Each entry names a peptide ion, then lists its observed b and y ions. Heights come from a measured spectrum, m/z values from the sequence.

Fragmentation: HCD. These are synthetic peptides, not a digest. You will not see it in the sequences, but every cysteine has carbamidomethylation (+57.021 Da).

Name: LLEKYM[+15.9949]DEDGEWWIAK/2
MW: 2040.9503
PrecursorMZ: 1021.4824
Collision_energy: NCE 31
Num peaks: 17
147.113 39 y1
218.150 100 y2
227.175 51 b2
331.234 55 y3
356.218 16 b3
517.313 50 y4
647.376 40 b5
703.393 20 y5
843.877 43 y13 2+
889.457 47 y7
908.398 20 y14 2+
909.439 15 b7
1004.484 16 y8
1133.526 17 y9
1248.553 19 y10
1339.572 14 b11
1525.651 12 b12

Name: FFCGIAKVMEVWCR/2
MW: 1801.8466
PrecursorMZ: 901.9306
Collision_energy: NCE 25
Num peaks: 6
625.280 33 b5
754.862 100 y12 2+
880.380 67 y6
979.449 67 y7
1107.544 67 y8
1178.581 100 y9

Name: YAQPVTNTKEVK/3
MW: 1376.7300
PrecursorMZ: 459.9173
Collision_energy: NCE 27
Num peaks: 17
147.113 6 y1
235.108 20 b2
246.181 14 y2
359.708 1 y6 2+
363.166 8 b3
375.224 2 y3
410.232 11 y7 2+
459.766 7 y8 2+
503.319 2 y4
508.293 100 y9 2+
572.322 4 y10 2+
604.366 3 y5
607.841 7 y11 2+
718.409 4 y6
819.457 19 y7
918.525 5 y8
1015.578 10 y9

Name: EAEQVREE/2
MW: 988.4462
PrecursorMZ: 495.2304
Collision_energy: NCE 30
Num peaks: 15
148.060 12 y1
201.087 19 b2
277.103 3 y2
330.130 3 b3
330.669 4 y5 2+
395.190 1 y6 2+
430.709 2 y7 2+
433.204 100 y3
458.188 1 b4
532.273 74 y4
660.331 63 y5
713.358 3 b6
789.374 46 y6
842.400 2 b7
860.411 9 y7

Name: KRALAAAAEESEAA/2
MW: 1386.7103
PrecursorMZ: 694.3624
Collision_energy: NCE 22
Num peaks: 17
161.092 7 y2
290.135 1 y3
377.167 3 y4
469.325 1 b4
506.209 1 y5
506.283 7 b10 2+
540.362 2 b5
549.799 8 b11 2+
611.399 2 b6
614.320 64 b12 2+
649.839 100 b13 2+
682.436 5 b7
706.289 2 y7
753.473 3 b8
848.363 1 y9
1011.558 6 b10
1098.590 2 b11

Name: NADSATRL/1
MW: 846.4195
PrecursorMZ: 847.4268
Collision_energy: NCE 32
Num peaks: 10
186.087 7 b2
301.114 3 b3
388.146 5 b4
389.251 5 y3
459.183 7 b5
460.288 4 y4
547.320 100 y5
560.231 5 b6
662.347 4 y6
716.332 14 b7

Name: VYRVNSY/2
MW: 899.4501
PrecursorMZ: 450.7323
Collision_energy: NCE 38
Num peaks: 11
182.081 72 y1
263.139 9 b2
269.113 24 y2
383.156 2 y3
419.240 46 b3
482.225 1 y4
518.309 13 b4
632.352 51 b5
638.326 72 y5
719.383 16 b6
801.389 100 y6

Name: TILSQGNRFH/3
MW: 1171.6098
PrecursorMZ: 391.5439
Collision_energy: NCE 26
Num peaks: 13
156.077 30 y1
215.139 28 b2
303.145 6 y2
315.659 3 y5 2+
379.688 22 y6 2+
423.204 85 y7 2+
459.246 2 y3
479.746 100 y8 2+
536.288 4 y9 2+
573.289 8 y4
630.311 61 y5
758.369 32 y6
845.401 42 y7

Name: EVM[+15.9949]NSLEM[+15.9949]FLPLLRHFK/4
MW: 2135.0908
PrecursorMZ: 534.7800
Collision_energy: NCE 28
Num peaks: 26
147.113 3 y1
229.118 3 b2
294.181 6 y2
376.154 4 b3
431.240 1 y3
439.922 11 y10 3+
455.785 100 y7 2+
482.936 4 y11 3+
490.197 3 b4
512.327 30 y8 2+
549.641 2 y13 3+
577.229 39 b5
585.861 81 y9 2+
587.341 4 y4
636.667 3 y15 3+
659.379 86 y10 2+
690.313 6 b6
700.425 3 y5
723.900 67 y11 2+
780.442 5 y12 2+
813.509 1 y6
819.355 4 b7
823.958 4 y13 2+
910.562 39 y7
966.391 1 b8
1023.646 1 y8

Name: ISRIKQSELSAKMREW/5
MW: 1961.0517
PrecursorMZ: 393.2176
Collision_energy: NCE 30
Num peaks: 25
200.139 7 b5 3+
201.123 6 b2
205.097 15 y1
311.144 1 y4 2+
357.224 29 b3
363.735 7 b6 2+
375.192 28 y5 2+
407.251 7 b7 2+
410.710 20 y6 2+
454.226 79 y7 2+
470.309 5 b4
471.772 12 b8 2+
490.241 25 y3
498.257 2 y12 3+
510.768 28 y8 2+
575.290 6 y9 2+
598.404 6 b5
618.806 18 y10 2+
621.281 100 y4
682.835 3 y11 2+
726.462 3 b6
749.376 34 y5
820.413 13 y6
907.445 17 y7
1020.530 3 y8

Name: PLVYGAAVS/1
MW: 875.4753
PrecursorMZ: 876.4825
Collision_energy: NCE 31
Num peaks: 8
211.144 95 b2
310.213 100 b3
473.276 20 b4
530.297 20 b5
567.277 9 y6
601.334 46 b6
672.372 82 b7
771.440 17 b8

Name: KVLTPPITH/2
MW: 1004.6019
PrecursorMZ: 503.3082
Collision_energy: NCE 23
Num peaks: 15
156.077 39 y1
228.171 26 b2
257.124 21 y2
282.661 1 y5 2+
341.255 15 b3
439.261 1 y8 2+
442.302 30 b4
467.261 5 y4
539.355 1 b5
564.314 100 y5
665.362 34 y6
749.492 15 b7
778.446 64 y7
850.540 24 b8
877.514 37 y8